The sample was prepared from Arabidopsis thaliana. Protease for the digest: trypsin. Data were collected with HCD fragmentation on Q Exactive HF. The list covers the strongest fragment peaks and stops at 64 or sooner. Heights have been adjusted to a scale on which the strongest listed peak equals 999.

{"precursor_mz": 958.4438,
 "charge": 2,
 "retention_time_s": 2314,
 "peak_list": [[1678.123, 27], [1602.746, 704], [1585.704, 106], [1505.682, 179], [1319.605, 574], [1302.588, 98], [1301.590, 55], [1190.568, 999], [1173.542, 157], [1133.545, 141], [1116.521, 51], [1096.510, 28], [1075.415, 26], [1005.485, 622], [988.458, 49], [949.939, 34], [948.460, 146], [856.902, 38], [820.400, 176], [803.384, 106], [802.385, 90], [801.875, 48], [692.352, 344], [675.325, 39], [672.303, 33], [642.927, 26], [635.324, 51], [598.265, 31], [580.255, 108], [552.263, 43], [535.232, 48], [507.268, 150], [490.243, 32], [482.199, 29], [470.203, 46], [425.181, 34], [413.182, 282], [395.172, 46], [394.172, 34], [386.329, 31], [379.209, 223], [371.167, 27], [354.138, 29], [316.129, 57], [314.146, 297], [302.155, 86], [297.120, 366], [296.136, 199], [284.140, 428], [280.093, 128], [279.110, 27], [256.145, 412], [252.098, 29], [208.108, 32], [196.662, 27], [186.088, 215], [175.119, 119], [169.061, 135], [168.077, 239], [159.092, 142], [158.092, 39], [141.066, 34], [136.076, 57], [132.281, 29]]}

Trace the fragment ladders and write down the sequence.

The precursor's neutral mass is 1914.873 Da, given m/z 958.4438 and charge 2+.

The y ladder begins at 19.018 (water plus a proton) and is read from the C-terminus:
y1 175.119: +156.101 = R
y3 379.209: +204.090 = possibly F + G (order not shown)
y4 507.268: +128.059 = Q
y5 635.324: +128.056 = Q
y6 692.352: +57.028 = G
y7 820.400: +128.048 = Q
y8 948.460: +128.060 = Q
y9 1005.485: +57.025 = G
y10 1133.545: +128.060 = Q
y11 1190.568: +57.023 = G
y12 1319.605: +129.037 = E
y13 1505.682: +186.077 = W
y14 1602.746: +97.064 = P
Interval from the last y ion to the full peptide (MH+): 313.13 = unidentified residues

b-ion series, N-terminus onward, starting at 1.007 (a proton):
b2 186.088: +185.081 = possibly A + N, or G + Q (order not shown)
b3 314.146: +128.058 = Q

Reading, N- to C-terminus: <185.081>QPWEGQGQQGQQ<204.090>R (unresolved stretches are given as masses).

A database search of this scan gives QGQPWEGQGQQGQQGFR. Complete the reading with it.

QG accounts for the 185.081 gap (calc. 185.080).
GF accounts for the 204.090 gap (calc. 204.090).
Its calculated mass is 1914.872 Da, and the precursor gives 1914.873.

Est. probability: 0.99
Matched peaks:
175.12 → y1 +R
379.21 → y3 +GF
507.27 → y4 +Q
635.32 → y5 +Q
692.35 → y6 +G
820.40 → y7 +Q
948.46 → y8 +Q
1005.49 → y9 +G
1133.55 → y10 +Q
1190.57 → y11 +G
1319.61 → y12 +E
1505.68 → y13 +W
1602.75 → y14 +P
801.88 → y14++
186.09 → b2 +QG
314.15 → b3 +Q
490.24 → y4-NH3
675.33 → y6-NH3
803.38 → y7-NH3
988.46 → y9-NH3
1116.52 → y10-NH3
1173.54 → y11-NH3
1301.59 → y12-H2O
1302.59 → y12-NH3
1585.70 → y14-NH3
856.90 → y15-H2O++
168.08 → b2-H2O
169.06 → b2-NH3
296.14 → b3-H2O
297.12 → b3-NH3
394.17 → b4-NH3
580.26 → b5-NH3
158.09 → a2
949.94 → precursor-NH3++
256.15 → internal-PW-CO
284.14 → internal-PW
316.13 → internal-WE
371.17 → internal-GQGQ
395.17 → internal-PWE-H2O
413.18 → internal-PWE
470.20 → internal-PWEG
598.27 → internal-PWEGQ
159.09 → immonium W